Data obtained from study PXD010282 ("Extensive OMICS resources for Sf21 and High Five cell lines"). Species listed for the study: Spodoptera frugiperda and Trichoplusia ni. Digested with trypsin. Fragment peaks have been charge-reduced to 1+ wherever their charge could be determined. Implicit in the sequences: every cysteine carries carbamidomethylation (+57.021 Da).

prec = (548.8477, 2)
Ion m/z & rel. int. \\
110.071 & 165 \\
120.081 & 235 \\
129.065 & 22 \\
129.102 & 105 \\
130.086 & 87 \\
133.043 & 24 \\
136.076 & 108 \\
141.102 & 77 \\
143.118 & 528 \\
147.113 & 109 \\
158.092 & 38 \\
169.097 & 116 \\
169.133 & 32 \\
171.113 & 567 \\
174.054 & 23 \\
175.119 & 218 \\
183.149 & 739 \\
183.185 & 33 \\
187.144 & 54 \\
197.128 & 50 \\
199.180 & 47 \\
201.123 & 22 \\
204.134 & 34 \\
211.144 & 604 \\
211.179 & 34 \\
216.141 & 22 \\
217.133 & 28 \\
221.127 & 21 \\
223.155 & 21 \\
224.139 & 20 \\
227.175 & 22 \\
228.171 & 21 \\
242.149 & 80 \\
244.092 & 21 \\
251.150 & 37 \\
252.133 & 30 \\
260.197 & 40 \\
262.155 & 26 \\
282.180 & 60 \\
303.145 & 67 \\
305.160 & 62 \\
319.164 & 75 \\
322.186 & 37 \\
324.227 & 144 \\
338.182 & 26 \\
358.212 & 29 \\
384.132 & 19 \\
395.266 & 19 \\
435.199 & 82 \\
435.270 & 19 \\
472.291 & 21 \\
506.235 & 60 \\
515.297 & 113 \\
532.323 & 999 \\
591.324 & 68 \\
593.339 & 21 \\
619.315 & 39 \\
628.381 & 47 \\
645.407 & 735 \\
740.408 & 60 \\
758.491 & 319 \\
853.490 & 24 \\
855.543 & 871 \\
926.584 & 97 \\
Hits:
* GLAPILPLFR (50%)
* GIAPILPLFR (50%)
These differ only by I and L, which have the same mass.
Precursor neutral mass: 1095.681 Da
What each peak is (best match):
m/z 120.081: imm(F)
m/z 141.102: int. AP-CO
m/z 143.118: a2
m/z 158.092: y1-NH3
m/z 169.097: int. AP
m/z 171.113: b2
m/z 175.119: y1
m/z 183.149: int. PI-CO
m/z 199.180: int. IL-CO
m/z 211.144: int. PI
m/z 224.139: b3-H2O
m/z 227.175: int. IL
m/z 242.149: b3
m/z 282.180: int. LAP
m/z 305.160: y2-NH3
m/z 322.186: y2
m/z 324.227: int. PIL
m/z 358.212: int. PLF
m/z 395.266: int. LAPI
m/z 435.270: y3
m/z 515.297: y4-NH3
m/z 532.323: y4
m/z 628.381: y5-NH3
m/z 645.407: y5
m/z 758.491: y6
m/z 855.543: y7
m/z 926.584: y8